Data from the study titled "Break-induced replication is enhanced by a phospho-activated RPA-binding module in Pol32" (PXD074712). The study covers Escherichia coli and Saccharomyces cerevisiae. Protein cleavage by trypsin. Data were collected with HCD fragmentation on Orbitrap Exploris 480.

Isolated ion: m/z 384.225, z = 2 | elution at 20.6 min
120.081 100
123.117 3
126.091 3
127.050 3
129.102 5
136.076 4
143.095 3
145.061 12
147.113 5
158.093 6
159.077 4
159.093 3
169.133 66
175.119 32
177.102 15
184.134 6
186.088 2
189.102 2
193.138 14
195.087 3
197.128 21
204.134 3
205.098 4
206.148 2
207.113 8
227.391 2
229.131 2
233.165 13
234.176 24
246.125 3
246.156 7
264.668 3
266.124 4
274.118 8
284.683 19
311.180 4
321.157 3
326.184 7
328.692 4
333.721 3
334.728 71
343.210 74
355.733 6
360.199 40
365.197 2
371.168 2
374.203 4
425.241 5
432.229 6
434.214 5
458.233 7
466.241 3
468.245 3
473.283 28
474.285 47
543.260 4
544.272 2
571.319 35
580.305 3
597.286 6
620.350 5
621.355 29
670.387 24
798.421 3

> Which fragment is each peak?
158.093 → y1-NH3
169.133 → a2
175.119 → y1
197.128 → b2
229.131 → y2-NH3
246.156 → y2
326.184 → y3-NH3
343.210 → y3
425.241 → b4
458.233 → y4
571.319 → y5
670.387 → y6

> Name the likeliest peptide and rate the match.
1. PVLDPAR (0.99)

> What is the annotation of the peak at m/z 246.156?
Peak at m/z 246.156, assigned y2: the last 2 residues (AR), charge 1+.

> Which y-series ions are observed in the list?
y1, y2, y3, y4, y5 and y6.

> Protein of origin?
Sulfite reductase [NADPH] hemoprotein beta-component (cysI, Q8X7U2, Escherichia coli), residues 560 to 566.

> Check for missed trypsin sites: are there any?
No site was missed.